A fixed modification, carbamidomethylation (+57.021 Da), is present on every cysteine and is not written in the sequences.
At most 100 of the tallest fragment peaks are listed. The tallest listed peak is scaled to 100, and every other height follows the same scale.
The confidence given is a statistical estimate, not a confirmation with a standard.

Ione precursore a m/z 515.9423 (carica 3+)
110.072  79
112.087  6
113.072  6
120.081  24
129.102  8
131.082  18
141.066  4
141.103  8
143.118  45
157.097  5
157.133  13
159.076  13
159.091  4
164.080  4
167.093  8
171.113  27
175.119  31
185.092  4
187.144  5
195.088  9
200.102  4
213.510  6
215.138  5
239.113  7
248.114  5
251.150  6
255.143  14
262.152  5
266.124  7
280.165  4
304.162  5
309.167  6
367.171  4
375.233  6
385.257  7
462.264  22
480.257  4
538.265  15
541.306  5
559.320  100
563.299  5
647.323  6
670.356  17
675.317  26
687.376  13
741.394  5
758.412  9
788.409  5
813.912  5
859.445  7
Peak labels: y1 +R 175.119 | y2 +S 262.152 | y3 +L 375.233 | y4 +S 462.264 | y5 +P 559.320 | y5^2+ 280.165 | y6 +Q 687.376 | y7 +A 758.412 | b2 +AS 159.076 | b5 +EHL 538.265 | b6 +H 675.317 | b7 +L 788.409 | b8 +A 859.445 | y5-H2O 541.306 | y6-NH3 670.356 | y7-NH3 741.394 | b2-H2O 141.066 | a2 131.082 | a6 647.323 | int PS-CO 157.097 | int PS 185.092 | int AQ 200.102 | int HL 251.150 | imm. H 110.072 | imm. R-NH3 112.087
First choice: ASEHLHLAQPSLSR [firm, 99%]
Intensity explained: 63%; Cleavages seen: 10 of 13; Precursor neutral mass: 1544.805 Da

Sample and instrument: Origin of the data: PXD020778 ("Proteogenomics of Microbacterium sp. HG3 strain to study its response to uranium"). The sample material stems from Microbacterium sp. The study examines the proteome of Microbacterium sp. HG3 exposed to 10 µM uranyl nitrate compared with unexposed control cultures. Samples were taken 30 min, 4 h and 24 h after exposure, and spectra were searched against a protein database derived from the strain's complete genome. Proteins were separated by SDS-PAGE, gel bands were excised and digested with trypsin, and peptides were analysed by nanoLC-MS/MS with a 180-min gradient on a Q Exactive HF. Protein digestion was performed with trypsin. The data come from Q Exactive HF.